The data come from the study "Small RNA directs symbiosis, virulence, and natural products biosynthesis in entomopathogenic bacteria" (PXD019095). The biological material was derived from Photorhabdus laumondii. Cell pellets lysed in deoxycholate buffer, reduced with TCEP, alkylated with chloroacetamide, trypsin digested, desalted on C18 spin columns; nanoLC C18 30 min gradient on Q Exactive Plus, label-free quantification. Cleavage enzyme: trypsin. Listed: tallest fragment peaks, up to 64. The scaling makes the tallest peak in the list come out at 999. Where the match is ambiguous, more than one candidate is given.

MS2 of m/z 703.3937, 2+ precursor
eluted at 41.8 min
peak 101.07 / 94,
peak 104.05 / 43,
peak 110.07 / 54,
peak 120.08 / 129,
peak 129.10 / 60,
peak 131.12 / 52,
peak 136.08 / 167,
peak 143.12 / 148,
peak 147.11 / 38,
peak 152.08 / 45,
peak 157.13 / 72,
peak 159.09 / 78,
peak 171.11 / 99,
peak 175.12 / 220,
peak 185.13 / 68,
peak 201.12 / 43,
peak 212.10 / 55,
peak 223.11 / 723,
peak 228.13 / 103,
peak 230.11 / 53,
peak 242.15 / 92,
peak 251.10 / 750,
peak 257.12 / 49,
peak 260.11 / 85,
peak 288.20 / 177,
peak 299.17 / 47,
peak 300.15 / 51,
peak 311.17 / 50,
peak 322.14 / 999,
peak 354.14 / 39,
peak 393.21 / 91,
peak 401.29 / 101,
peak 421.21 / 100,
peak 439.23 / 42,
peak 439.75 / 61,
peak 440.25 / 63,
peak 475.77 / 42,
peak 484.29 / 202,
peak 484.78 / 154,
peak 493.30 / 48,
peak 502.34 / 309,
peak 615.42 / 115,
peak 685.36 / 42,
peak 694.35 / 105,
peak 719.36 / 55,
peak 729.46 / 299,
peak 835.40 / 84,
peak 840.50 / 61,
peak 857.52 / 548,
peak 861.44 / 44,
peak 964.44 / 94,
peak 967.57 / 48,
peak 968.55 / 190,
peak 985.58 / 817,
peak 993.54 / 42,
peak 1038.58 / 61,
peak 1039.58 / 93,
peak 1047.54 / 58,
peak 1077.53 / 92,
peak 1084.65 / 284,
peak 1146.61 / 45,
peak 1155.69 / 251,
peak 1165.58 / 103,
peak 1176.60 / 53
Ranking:
  SYAVQQNITILR: 99%
Modified residues: none
Precursor error: +0.2 ppm
Matched intensity: 76%
Bonds covered: 10 of 11
From protein: Protein translocase subunit SecD (secD, A0A6L9JLN6)
Protein positions: 224-235
Protein's organism: Photorhabdus laumondii
Precursor neutral mass: 1404.773 Da
Stretches of unproven order: S1-Y2
Peak labels:
101.07,imm(Q)
136.08,imm(Y)
143.12,int AV-28
171.11,int AV
175.12,y1
223.11,a2
228.13,int VQ
251.10,b2
257.12,int QQ
288.20,y2
299.17,int AVQ
322.14,b3
393.21,a4
401.29,y3
421.21,b4
484.29,y8-18^2+
484.78,y8-17^2+
493.30,y8^2+
502.34,y4
615.42,y5
729.46,y6
840.50,y7-17
857.52,y7
967.57,y8-18
968.55,y8-17
985.58,y8
1084.65,y9
1155.69,y10
Probably mixed in: QTVLEMSDVVER, 2+, precursor 703.35. Ions: b2 230.11, y7 835.40, y8 964.44, y9 1077.53, y10 1176.60